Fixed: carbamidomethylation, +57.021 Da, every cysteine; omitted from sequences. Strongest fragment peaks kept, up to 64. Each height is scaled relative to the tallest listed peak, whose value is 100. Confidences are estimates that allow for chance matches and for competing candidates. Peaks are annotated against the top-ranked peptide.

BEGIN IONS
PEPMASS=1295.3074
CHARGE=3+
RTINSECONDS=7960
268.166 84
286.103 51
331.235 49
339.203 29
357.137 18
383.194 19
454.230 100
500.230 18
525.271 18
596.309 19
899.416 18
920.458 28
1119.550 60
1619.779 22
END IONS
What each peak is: 331.235 -> y3 +IAK | 920.458 -> y9 | 1119.550 -> y11 +AQ | 1619.779 -> y15 | 500.230 -> b5 | 899.416 -> b10 | 286.103 -> b3-18 | 268.166 -> internal PVA | 339.203 -> internal PVAA | 454.230 -> internal PVAAD | 525.271 -> internal PVAADA
Peptide candidates: {"DSTPVAADAAALEPLTEREVEVLNCLAQGMSNAEIAK": "weak, 60%", "another sequence or form": "weak, 40%"}
Precursor neutral mass: 3882.900 Da

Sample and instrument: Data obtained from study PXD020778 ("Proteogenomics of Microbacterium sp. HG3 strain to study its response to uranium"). Derived from Microbacterium sp. Sample conditions: strain: HG3. Protease: trypsin. The instrument was Q Exactive HF.